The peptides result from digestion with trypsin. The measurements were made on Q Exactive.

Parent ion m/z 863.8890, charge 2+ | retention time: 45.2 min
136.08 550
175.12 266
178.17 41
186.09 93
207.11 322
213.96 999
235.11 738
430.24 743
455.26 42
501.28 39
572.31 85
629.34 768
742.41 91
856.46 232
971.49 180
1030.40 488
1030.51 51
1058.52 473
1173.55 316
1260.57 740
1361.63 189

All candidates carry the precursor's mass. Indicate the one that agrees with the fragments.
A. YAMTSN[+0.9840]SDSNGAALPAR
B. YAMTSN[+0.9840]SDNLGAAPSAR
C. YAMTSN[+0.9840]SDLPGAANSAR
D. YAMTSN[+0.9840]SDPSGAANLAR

B (YAMTSN[+0.9840]SDNLGAAPSAR). Counting the matched b and y ions gives 8 for A, 13 for B, 8 for C and 8 for D.

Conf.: near certain
Assignments:
136.08 imm Y
175.12 y(1)
207.11 a(2)
235.11 b(2)
430.24 y(4)
501.28 y(5)
572.31 y(6)
629.34 y(7)
742.41 y(8)
856.46 y(9)
971.49 y(10)
1058.52 y(11)
1173.55 y(12)
1260.57 y(13)
1361.63 y(14)